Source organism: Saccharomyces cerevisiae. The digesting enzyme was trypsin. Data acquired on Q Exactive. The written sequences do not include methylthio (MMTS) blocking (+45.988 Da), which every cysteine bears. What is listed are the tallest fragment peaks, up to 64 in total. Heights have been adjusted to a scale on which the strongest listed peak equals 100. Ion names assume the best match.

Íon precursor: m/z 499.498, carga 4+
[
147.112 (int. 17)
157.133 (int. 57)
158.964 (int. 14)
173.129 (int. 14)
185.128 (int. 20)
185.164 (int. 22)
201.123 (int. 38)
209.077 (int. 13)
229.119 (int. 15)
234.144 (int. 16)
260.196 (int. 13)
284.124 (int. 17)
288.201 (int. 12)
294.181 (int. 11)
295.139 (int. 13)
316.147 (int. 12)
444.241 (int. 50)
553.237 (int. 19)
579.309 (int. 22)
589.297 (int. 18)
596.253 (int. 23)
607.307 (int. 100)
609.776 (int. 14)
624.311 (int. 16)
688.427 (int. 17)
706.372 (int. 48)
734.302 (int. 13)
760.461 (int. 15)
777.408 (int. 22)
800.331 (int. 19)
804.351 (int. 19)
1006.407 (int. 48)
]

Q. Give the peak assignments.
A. 147.112 (y1 +K) | 234.144 (y2 +S) | 596.253 (y5 +NVC) | 804.351 (y7 +AH) | 1006.407 (y9 +SD) | 553.237 (y10^2+ +V) | 609.776 (y11^2+ +I) | 444.241 (b4) | 607.307 (b5 +Y) | 706.372 (b6 +V) | 777.408 (b7 +A) | 589.297 (b5-H2O) | 579.309 (a5) | 157.133 (internal AI-CO) | 185.128 (internal AI) | 201.123 (internal DI-CO) | 229.119 (internal DI) | 316.147 (internal SDI)

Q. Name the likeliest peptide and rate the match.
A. KSDIYVAIVSDAHNVCSK (confident, 99%)

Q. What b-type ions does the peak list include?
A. b4, b5, b6 and b7.

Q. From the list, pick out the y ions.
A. y1, y2, y5, y7, y9, y10 and y11.

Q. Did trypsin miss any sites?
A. Cleavage was missed after K1, for a total of 1.